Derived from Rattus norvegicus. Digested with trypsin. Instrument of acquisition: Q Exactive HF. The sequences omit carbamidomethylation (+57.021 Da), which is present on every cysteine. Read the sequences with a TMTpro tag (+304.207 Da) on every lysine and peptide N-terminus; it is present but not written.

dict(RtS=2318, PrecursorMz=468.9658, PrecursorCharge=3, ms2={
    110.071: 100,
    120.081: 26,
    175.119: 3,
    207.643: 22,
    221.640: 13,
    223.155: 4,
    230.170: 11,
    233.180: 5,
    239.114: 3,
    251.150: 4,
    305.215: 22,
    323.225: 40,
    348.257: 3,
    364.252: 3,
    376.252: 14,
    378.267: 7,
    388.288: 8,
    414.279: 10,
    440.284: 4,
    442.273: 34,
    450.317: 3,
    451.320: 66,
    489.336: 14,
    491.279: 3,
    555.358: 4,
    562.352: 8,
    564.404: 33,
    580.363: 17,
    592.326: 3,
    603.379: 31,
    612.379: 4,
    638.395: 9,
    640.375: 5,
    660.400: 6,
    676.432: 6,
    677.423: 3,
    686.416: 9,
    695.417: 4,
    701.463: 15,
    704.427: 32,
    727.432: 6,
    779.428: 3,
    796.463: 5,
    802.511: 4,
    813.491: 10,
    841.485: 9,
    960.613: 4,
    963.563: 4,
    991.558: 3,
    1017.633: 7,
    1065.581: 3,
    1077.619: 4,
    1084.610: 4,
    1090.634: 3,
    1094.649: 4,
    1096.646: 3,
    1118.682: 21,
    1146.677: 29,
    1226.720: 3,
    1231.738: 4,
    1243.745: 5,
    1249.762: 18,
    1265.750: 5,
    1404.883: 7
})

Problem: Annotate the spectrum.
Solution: {"451.320": "y1", "564.404": "y2", "701.463": "y3", "802.511": "y4", "376.252": "b1", "489.336": "b2", "603.379": "b3", "704.427": "b4", "841.485": "b5", "686.416": "b4-H2O", "348.257": "a1", "676.432": "a4", "813.491": "a5", "1404.883": "precursor", "223.155": "internal HL-CO", "239.114": "internal TH", "251.150": "internal HL", "110.071": "immonium H", "305.215": "cleaved tag"}

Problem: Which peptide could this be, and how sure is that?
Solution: {"ALNTHLK": 0.99}

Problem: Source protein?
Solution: tRNA pseudouridine synthase (Pusl1, A0A8I6A202), residues 120 to 126.

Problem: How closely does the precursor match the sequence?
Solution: Error in ppm: +0.7 (calculated m/z 468.9655).

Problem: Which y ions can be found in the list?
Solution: y1, y2, y3 and y4.